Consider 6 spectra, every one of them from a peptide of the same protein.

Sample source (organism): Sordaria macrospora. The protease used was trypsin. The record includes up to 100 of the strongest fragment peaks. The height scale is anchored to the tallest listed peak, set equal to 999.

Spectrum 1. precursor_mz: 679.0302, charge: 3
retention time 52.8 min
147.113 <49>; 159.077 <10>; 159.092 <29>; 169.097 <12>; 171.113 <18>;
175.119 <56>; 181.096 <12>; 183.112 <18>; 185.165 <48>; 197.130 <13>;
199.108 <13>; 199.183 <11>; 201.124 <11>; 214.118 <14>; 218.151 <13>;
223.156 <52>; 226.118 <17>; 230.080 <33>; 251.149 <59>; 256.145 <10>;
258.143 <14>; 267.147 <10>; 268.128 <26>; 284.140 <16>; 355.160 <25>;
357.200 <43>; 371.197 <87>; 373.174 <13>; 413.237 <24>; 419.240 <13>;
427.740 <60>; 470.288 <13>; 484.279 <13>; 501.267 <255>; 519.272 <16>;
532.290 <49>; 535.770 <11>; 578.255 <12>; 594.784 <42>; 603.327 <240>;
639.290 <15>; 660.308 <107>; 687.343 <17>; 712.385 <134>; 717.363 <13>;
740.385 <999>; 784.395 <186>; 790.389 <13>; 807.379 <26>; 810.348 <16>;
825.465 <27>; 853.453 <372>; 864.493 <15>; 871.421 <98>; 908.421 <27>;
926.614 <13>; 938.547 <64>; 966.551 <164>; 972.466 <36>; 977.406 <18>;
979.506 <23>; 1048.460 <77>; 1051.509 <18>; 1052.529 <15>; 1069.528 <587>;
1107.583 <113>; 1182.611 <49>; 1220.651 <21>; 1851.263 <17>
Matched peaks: b6 at 740.39 | y10 at 1069.53 | b7 at 853.45 | y5 at 501.27 | b5 at 603.33 | y7 at 784.40 | b8 at 966.55 | a6 at 712.39 | y8 at 871.42 | internal HL at 251.15 | internal HL-CO at 223.16 | b4 at 532.29 | y11 at 1182.61 | y1 at 147.11 | y9 at 972.47 | Imm-W at 159.09 | a7 at 825.47 | internal PAGE at 355.16 | internal PT-CO at 171.11 | y10-H2O at 1051.51 | internal PAG at 226.12 | y6 at 687.34 | internal PW at 284.14 | y2-H2O at 258.14 | internal PT at 199.11 | internal PT-H2O at 181.10 | internal PA at 169.10 | internal PW-CO at 256.15
Suggested sequence: RFVEAHLIPTSPWPAGEK
Assignment confidence: firm

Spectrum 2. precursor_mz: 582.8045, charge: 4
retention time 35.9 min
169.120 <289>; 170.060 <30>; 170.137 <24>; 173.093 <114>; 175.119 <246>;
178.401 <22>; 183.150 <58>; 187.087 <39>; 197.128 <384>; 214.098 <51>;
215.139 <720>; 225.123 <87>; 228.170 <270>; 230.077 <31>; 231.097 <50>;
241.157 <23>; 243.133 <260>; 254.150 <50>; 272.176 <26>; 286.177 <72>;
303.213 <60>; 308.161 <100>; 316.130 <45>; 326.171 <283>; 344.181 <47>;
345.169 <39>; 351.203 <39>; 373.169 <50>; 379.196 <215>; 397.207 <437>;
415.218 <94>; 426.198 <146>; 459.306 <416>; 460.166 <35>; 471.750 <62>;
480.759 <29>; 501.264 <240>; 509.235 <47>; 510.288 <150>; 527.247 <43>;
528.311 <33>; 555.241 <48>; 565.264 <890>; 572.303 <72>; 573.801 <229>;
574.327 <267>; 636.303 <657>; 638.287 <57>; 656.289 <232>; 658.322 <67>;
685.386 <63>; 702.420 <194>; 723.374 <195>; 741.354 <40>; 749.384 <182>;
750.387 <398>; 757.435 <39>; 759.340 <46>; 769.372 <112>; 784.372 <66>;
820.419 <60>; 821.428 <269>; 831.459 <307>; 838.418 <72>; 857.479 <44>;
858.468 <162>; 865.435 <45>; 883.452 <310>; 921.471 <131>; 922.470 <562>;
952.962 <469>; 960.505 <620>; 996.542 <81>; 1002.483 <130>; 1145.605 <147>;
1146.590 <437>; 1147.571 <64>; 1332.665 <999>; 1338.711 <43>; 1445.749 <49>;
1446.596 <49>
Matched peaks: y10 at 1332.67 | internal EI-CO at 215.14 | y8 at 960.51 | y16++ at 952.96 | y9 at 1146.59 | y4 at 459.31 | internal PV at 197.13 | b9 at 883.45 | y7 at 831.46 | internal TEI-H2O at 326.17 | b2 at 228.17 | y5 at 574.33 | internal EI at 243.13 | y1 at 175.12 | y9++ at 573.80 | y11++ at 723.37 | y6 at 702.42 | b13++ at 749.38 | internal PVGGD at 426.20 | y17++ at 1002.48 | internal EI-H2O at 225.12 | b10 at 996.54 | y13++ at 838.42 | y10-NH3++ at 658.32 | y6-NH3 at 685.39 | y8-H2O++ at 471.75 | y2 at 303.21 | internal EKD at 373.17 | internal TE at 231.10 | internal PVG at 254.15 | y11 at 1445.75 | internal TEI at 344.18 | b9-H2O at 865.44 | internal WE at 316.13 | internal PVGGDT at 527.25 | internal GGD at 230.08 | y8++ at 480.76 | b5++ at 241.16
Suggested sequence: VKPVGGDTEIWWEEKDGVKR
Assignment confidence: firm

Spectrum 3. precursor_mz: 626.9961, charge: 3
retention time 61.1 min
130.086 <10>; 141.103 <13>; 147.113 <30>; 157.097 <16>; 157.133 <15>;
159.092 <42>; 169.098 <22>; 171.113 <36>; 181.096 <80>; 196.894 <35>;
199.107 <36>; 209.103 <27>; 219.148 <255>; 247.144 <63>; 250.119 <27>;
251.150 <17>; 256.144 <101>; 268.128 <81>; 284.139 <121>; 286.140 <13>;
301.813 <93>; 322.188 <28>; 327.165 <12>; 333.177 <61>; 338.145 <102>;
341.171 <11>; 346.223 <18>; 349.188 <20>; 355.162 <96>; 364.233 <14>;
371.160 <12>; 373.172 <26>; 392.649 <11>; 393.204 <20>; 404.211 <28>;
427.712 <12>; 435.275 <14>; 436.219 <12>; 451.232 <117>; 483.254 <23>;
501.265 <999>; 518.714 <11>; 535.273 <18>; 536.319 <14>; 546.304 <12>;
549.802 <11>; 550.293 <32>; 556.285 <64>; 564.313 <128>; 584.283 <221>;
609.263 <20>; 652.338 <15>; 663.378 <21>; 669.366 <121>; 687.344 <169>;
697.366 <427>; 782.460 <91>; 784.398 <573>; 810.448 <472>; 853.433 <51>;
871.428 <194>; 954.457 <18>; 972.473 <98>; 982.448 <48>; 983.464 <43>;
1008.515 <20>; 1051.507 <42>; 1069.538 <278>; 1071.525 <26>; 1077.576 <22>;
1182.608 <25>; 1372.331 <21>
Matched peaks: y5 at 501.27 | y7 at 784.40 | b7 at 810.45 | b6 at 697.37 | y10 at 1069.54 | a2 at 219.15 | b5 at 584.28 | y8 at 871.43 | y6 at 687.34 | internal PW at 284.14 | a6 at 669.37 | internal EAHL at 451.23 | internal EAH at 338.15 | internal PW-CO at 256.14 | y9 at 972.47 | internal PAGE at 355.16 | a7 at 782.46 | internal PTS-H2O at 268.13 | internal PT-H2O at 181.10 | a5 at 556.29 | b2 at 247.14 | y3 at 333.18 | Imm-W at 159.09 | y10-H2O at 1051.51 | internal PT-CO at 171.11 | internal PT at 199.11 | y1 at 147.11 | internal AHL at 322.19 | y4 at 404.21 | internal AH at 209.10 | y11 at 1182.61 | y5-H2O at 483.25 | b10-H2O at 1077.58 | internal PA at 169.10 | b6++ at 349.19 | y10++ at 535.27 | y9-H2O at 954.46 | internal HL at 251.15 | internal HLI at 364.23 | internal PA-CO at 141.10 | internal PTS at 286.14 | y8++ at 436.22 | y1-NH3 at 130.09
Suggested sequence: FVEAHLIPTSPWPAGEK
Assignment confidence: firm

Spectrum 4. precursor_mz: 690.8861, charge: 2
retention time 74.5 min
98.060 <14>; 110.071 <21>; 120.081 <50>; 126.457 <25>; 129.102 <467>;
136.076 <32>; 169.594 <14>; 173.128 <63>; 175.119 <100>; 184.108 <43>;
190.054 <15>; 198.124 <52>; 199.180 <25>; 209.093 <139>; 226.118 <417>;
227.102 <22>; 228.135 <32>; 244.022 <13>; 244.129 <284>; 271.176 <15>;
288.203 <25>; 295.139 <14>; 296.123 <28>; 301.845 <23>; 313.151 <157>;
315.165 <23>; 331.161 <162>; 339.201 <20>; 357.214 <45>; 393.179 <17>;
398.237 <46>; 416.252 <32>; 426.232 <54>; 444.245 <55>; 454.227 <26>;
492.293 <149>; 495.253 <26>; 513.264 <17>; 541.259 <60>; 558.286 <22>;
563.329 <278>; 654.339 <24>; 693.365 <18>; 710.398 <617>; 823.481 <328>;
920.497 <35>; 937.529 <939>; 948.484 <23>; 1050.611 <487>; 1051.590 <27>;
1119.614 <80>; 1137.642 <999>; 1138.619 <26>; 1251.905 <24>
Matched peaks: y10 at 1137.64 | y8 at 937.53 | y6 at 710.40 | y9 at 1050.61 | b2-H2O at 226.12 | y7 at 823.48 | b2 at 244.13 | y5 at 563.33 | b3 at 331.16 | b3-H2O at 313.15 | y4 at 492.29 | y1 at 175.12 | b5-NH3 at 541.26 | b4 at 444.25 | b4-H2O at 426.23 | Imm-F at 120.08 | y8-NH3 at 920.50 | a4 at 416.25 | internal IN at 228.14 | y2 at 288.20 | b6-NH3 at 654.34 | internal SIN at 315.17 | b2-NH3 at 227.10 | b5 at 558.29 | y6-NH3 at 693.37 | y2-NH3 at 271.18
Suggested sequence: DKSINLFAGFLR
Assignment confidence: firm

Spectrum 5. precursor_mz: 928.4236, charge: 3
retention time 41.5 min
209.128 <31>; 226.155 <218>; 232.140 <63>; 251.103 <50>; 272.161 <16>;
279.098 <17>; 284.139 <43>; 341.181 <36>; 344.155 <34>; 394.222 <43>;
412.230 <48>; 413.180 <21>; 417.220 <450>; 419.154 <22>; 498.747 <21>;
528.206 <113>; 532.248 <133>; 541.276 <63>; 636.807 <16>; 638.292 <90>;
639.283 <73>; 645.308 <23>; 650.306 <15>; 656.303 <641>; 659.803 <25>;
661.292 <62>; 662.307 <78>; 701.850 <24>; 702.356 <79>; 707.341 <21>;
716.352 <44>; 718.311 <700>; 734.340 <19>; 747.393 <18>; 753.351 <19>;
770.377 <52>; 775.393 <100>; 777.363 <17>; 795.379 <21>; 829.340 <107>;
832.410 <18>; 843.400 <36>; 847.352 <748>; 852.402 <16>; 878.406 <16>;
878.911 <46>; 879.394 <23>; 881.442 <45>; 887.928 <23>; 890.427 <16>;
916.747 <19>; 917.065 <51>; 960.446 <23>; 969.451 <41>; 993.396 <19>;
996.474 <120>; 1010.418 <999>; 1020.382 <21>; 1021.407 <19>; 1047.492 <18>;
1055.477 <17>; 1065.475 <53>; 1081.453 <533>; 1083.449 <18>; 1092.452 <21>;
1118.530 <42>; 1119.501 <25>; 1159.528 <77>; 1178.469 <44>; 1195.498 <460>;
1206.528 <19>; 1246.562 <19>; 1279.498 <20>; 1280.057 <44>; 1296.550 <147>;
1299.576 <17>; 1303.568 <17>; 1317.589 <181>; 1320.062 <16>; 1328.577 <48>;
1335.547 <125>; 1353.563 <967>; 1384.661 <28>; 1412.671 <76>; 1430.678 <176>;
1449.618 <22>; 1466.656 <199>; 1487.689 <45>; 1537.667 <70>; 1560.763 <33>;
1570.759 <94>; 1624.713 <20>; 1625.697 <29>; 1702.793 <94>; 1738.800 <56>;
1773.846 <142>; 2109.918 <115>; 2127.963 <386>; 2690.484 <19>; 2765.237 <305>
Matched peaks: y9 at 1010.42 | y13 at 1353.56 | y8 at 847.35 | y7 at 718.31 | b5 at 656.30 | y10 at 1081.45 | y11 at 1195.50 | y4 at 417.22 | y20 at 2127.96 | b2 at 226.16 | y14 at 1466.66 | b11 at 1317.59 | b12 at 1430.68 | y12 at 1296.55 | b16 at 1773.85 | y5 at 532.25 | y13-H2O at 1335.55 | b8 at 996.47 | y20-H2O at 2109.92 | internal PWED at 528.21 | y8-H2O at 829.34 | b15 at 1702.79 | b14-H2O at 1570.76 | b5-H2O at 638.29 | b9 at 1159.53 | b12-H2O at 1412.67 | b5-NH3 at 639.28 | y15 at 1537.67 | y2 at 232.14 | b4 at 541.28 | y6 at 661.29 | internal YS at 251.10 | b3 at 412.23 | b16-NH3++ at 878.91 | b13 at 1487.69 | b7 at 881.44 | y11-NH3 at 1178.47 | b3-H2O at 394.22 | internal PW at 284.14 | b15-NH3++ at 843.40 | internal DPK at 341.18 | internal GTNA at 344.16 | b2-NH3 at 209.13 | b17-NH3++ at 960.45 | y14-NH3 at 1449.62 | b8++ at 498.75 | internal PWE at 413.18 | b12-NH3++ at 707.34 | y16 at 1624.71 | y12-NH3 at 1279.50 | b10 at 1246.56 | b6 at 753.35 | y9-NH3 at 993.40 | internal DY at 279.10 | y20-H2O++ at 1055.48 | b11-H2O at 1299.58 | b16-H2O++ at 878.41 | internal SAL at 272.16 | b11-H2O++ at 650.31
Suggested sequence: KPWEDPKDYSALGTNAYEGEDGQGR
Assignment confidence: firm

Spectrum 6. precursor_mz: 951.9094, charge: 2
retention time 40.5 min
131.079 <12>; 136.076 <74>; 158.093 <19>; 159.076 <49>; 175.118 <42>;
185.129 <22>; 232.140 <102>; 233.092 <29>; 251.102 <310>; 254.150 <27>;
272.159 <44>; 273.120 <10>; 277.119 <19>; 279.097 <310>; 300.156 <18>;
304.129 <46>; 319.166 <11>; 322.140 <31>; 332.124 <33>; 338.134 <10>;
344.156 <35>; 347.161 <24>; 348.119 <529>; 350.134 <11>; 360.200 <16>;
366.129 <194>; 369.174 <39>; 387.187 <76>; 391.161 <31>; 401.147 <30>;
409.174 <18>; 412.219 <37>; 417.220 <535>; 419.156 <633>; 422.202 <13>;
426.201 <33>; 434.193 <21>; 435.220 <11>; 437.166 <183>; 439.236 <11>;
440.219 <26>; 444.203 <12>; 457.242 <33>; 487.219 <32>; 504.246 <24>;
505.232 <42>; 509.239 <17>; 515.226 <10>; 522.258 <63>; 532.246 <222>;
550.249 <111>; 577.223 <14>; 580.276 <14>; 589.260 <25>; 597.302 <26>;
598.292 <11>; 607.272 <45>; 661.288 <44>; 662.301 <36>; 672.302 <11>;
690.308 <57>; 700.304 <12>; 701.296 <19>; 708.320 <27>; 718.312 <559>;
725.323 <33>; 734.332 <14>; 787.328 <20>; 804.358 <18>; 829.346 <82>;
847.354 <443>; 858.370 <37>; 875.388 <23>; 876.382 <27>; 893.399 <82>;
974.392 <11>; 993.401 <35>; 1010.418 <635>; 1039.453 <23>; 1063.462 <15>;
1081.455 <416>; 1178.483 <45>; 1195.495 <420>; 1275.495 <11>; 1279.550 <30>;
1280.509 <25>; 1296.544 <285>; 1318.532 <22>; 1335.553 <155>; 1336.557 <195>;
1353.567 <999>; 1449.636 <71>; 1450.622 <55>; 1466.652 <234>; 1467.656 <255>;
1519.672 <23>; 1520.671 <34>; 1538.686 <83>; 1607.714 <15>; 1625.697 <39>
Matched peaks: y13 at 1353.57 | y9 at 1010.42 | b4-H2O at 419.16 | y7 at 718.31 | y4 at 417.22 | b3-H2O at 348.12 | y8 at 847.35 | y11 at 1195.50 | y10 at 1081.46 | a2 at 251.10 | b2 at 279.10 | y12 at 1296.54 | y14 isotope at 1467.66 | y14 at 1466.65 | y5 at 532.25 | y13-H2O isotope at 1336.56 | b3 at 366.13 | b4 at 437.17 | y13-H2O at 1335.55 | b5 at 550.25 | y2 at 232.14 | y8-H2O at 829.35 | b9 at 893.40 | Imm-Y at 136.08 | y14-NH3 at 1449.64 | a5 at 522.26 | b7-H2O at 690.31 | internal SA at 159.08 | internal YSA-H2O at 304.13 | b6 at 607.27 | y6 at 661.29 | internal SAL at 272.16 | y1 at 175.12 | internal GTNA at 344.16 | y15-NH3 at 1520.67 | internal YEG-H2O at 332.12 | internal YSA at 322.14 | b7 at 708.32 | internal SAL-H2O at 254.15 | b6-H2O at 589.26 | b9-H2O at 875.39 | y15-H2O at 1519.67 | internal AL at 185.13 | y1-NH3 at 158.09 | b8-H2O at 804.36 | a4 at 409.17 | y3 at 360.20 | y7-H2O at 700.30 | internal YEG at 350.13 | internal YSAL at 435.22 | y5-NH3 at 515.23 | internal GTN at 273.12 | a3 at 338.13
Suggested sequence: DYSALGTNAYEGEDGQGR
Assignment confidence: firm

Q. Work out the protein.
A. FAS1 domain-containing protein (SMACR_05783, A0A8S8ZEW8).

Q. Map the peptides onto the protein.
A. DKSINLFAGFLR (89-100), KPWEDPKDYSALGTNAYEGEDGQGR (132-156), DYSALGTNAYEGEDGQGR (139-156), RFVEAHLIPTSPWPAGEK (163-180), FVEAHLIPTSPWPAGEK (164-180), VKPVGGDTEIWWEEKDGVKR (181-200).

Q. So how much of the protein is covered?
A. A total of 75 of 254 residues (30%).